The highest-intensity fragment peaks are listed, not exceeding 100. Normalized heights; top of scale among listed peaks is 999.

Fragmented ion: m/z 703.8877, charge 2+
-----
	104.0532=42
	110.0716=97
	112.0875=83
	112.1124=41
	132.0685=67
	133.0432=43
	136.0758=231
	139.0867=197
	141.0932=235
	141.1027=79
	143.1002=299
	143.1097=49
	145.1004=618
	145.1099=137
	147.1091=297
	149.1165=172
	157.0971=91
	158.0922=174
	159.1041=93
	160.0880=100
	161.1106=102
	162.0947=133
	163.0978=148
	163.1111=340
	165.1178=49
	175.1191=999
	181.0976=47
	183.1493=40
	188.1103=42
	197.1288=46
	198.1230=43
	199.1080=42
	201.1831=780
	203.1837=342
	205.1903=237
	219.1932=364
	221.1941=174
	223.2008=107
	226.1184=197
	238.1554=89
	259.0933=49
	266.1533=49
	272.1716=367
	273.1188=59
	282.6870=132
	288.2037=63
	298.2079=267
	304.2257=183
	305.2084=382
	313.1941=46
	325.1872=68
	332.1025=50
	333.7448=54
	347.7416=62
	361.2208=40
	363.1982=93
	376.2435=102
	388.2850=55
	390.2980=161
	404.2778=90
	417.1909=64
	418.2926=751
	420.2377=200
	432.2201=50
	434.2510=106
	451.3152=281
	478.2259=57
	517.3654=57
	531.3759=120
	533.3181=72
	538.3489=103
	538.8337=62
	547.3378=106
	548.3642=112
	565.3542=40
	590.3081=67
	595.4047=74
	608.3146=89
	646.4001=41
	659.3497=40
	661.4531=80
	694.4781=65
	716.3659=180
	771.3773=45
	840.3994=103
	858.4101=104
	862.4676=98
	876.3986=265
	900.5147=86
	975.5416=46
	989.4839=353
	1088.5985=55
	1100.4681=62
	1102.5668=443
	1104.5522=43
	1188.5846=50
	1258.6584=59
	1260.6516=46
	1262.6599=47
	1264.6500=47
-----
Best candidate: (itraq8)-LLC(cam)GGGIAADR (confidence 0.99)
Modifications: an iTRAQ 8-plex tag on the N-terminus and carbamidomethylation on C3; Formula: C52[13C]7H103N18[15N]O18S; Theoretical neutral mass: 1405.7654 Da; Mass error: -3.3 ppm; Protein's organism: Homo sapiens
Annotation: 175.1191 y_1, 418.2926 b_1, 989.4839 y_10, 876.3986 y_9, 716.3659 y_8, 158.0922 y_1-NH3, 390.2980 a_1, 531.3759 b_2, 862.4676 b_6, 112.0875 Imm-R-NH3, 273.1188 y_2-NH3, 332.1025 int C(cam)GGG, 432.2201 y_4, 975.5416 b_7, 133.0432 Imm-C(cam), 659.3497 y_7

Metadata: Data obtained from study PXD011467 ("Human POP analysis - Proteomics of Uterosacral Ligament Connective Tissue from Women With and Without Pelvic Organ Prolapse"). The sample under study is from Homo sapiens. Conditions of this sample: material: uterosacral ligament connective tissue. Cleaved with trypsin. Mass spectrometer used: Q Exactive.